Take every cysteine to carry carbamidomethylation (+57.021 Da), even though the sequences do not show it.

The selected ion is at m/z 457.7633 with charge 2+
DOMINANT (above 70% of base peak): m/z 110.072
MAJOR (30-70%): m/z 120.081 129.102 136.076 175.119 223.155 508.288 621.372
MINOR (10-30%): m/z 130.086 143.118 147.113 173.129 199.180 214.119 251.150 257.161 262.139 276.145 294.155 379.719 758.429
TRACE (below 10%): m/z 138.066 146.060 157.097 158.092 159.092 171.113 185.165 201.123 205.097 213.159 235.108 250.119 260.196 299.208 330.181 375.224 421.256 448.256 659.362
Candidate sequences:
1. GVHISFVR (99%)
PTMs: none
Formula: C42H67N13O10
Monoisotopic mass: 913.5134 Da
Precursor error: -1.5 ppm
Matched intensity: 73%
Explained peaks:
110.072  immonium H
120.081  immonium F
129.102  a2
157.097  b2
158.092  y1-NH3
173.129  int IS-CO
175.119  y1
201.123  int IS
223.155  int HI-CO
235.108  int SF
251.150  int HI
257.161  y2-NH3
276.145  b3-H2O
294.155  b3
379.719  y6++
421.256  y3
508.288  y4
621.372  y5
758.429  y6

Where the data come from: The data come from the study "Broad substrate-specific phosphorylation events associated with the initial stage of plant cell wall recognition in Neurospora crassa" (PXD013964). Origin (species): Neurospora crassa. The sample: strain: FGSC 2489; genotype: wild type; medium: Vogel's salts, pre-grown on 2% sucrose; treatment: glucomannodextrins; dose: 2 mM; time: 2 minute. For digestion, trypsin was used. Instrument: Q Exactive.